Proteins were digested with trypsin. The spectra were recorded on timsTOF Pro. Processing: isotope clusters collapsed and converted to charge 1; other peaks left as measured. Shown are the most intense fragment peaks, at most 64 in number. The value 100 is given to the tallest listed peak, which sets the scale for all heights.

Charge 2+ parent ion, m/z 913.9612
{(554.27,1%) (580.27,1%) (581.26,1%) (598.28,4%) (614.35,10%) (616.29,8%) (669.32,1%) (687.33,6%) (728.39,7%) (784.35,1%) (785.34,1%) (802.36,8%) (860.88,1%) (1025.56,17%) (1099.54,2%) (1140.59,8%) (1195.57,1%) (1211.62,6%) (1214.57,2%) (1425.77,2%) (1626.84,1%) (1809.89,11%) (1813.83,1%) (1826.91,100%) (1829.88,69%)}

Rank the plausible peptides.
EANSK(+86.04)ADPSLNPEQLK (strong)

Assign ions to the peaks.
614.35	y(5)+
728.39	y(6)+
1025.56	y(9)+
1140.59	y(10)+
1211.62	y(11)+
1425.77	y(12)+
1626.84	y(14)+
616.29	b(5)+
687.33	b(6)+
802.36	b(7)+
1099.54	b(10)+
598.28	b(5)-H2O+
669.32	b(6)-H2O+
785.34	b(7)-NH3+
1195.57	b(11)-H2O+
1826.91	precursor+